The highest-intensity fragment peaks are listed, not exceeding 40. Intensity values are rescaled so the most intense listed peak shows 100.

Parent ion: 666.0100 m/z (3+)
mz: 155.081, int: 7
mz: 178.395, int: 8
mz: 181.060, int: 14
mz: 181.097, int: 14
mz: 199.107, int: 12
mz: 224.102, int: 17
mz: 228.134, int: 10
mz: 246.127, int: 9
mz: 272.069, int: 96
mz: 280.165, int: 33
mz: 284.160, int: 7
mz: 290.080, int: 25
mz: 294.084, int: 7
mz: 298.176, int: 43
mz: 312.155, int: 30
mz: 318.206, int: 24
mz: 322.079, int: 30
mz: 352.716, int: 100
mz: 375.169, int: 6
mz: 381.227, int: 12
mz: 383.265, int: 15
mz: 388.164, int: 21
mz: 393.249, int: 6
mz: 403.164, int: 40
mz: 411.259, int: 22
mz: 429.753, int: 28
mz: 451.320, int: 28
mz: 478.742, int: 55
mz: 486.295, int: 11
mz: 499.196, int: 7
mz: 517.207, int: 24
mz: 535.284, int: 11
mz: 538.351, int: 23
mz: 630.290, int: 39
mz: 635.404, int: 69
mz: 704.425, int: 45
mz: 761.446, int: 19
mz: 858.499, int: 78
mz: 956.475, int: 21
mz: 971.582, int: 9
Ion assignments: 451.320: y1 | 538.351: y2 | 635.404: y3 | 318.206: y3++ | 956.475: y6 | 478.742: y6++ | 535.284: y7++ | 290.080: b2 | 403.164: b3 | 517.207: b4 | 630.290: b5 | 704.425: y4-H3PO4 | 352.716: y4-H3PO4++ | 761.446: y5-H3PO4 | 381.227: y5-H3PO4++ | 858.499: y6-H3PO4 | 429.753: y6-H3PO4++ | 971.582: y7-H3PO4 | 486.295: y7-H3PO4++ | 272.069: b2-H2O | 499.196: b4-H2O | 375.169: a3 | 155.081: internal-PG | 181.097: internal-PT-H2O | 199.107: internal-PT | 228.134: internal-IN | 280.165: internal-PTV-H2O | 298.176: internal-PTV | 322.079: internal-PGS[+79.9663] | 388.164: internal-C[+57.0215]IN | 411.259: internal-LPTV
Best hit: [+42.0106]-SC[+57.0215]INLPTVLPGS[+79.9663]PSK[+304.2071] 0.99
Modified residues: acetylation on the N-terminus, carbamidomethylation on C2, phosphorylation on S12 and a TMTpro tag on K15
Chemical formula: C78[13C]7H144N19[15N]2O29PS
Monoisotopic mass: 1995.0073 Da
Intensity explained: 90%
Order not fixed by the main ion series: S1-C2, P6-V8, P10-S12

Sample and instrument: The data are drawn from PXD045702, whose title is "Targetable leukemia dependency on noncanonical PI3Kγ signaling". The sample originates from Homo sapiens. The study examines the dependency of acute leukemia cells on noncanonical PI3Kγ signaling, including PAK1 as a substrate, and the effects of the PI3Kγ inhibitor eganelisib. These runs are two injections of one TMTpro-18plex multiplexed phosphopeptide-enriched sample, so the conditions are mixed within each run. Experimental condition: extract: phosphopeptide enrichment (Fe-NTA). Proteolysis: trypsin. Fragmentation by HCD; spectra measured on Orbitrap Fusion Lumos.